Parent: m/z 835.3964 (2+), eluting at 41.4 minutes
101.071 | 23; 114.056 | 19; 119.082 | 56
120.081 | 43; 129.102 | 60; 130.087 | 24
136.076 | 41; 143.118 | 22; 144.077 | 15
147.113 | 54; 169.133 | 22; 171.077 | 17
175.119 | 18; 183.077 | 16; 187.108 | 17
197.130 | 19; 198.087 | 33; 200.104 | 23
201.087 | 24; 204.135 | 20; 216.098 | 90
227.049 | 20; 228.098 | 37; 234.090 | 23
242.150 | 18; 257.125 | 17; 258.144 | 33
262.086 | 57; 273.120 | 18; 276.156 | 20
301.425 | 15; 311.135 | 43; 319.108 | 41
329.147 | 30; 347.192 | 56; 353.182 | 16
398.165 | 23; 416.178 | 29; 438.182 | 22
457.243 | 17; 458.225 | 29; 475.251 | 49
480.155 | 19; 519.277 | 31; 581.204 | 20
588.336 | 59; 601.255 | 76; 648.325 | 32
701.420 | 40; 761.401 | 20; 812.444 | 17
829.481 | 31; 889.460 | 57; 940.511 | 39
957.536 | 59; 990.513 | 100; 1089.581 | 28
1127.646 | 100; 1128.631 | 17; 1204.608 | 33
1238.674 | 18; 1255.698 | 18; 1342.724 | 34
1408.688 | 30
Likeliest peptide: TC[Carbamidomethyl]GFDVTGALED[Carbamidomethyl]ISK, 0.35; or other, 0.65
Fragment assignments: [(120.081, "immonium F"), (129.102, "y1-18"), (130.087, "y1-17"), (147.113, "y1"), (234.090, "a2"), (242.150, "internal GAL"), (258.144, "internal VTG"), (262.086, "b2"), (319.108, "b3"), (480.155, "internal C[Carbamidomethyl]GFD"), (519.277, "y4"), (581.204, "b5"), (648.325, "y5"), (761.401, "y6"), (889.460, "y8"), (990.513, "y9"), (1089.581, "y10"), (1204.608, "y11"), (1408.688, "y13")]

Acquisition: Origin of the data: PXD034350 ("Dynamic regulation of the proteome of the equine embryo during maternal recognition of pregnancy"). The sample comes from Equus caballus. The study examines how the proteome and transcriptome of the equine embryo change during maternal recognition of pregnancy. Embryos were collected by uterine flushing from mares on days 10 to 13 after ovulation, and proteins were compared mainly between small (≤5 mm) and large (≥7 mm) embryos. Conditions of this sample: material: embryo (conceptus). Proteolytic enzyme: trypsin. Instrument = Q Exactive HF; fragmentation = HCD.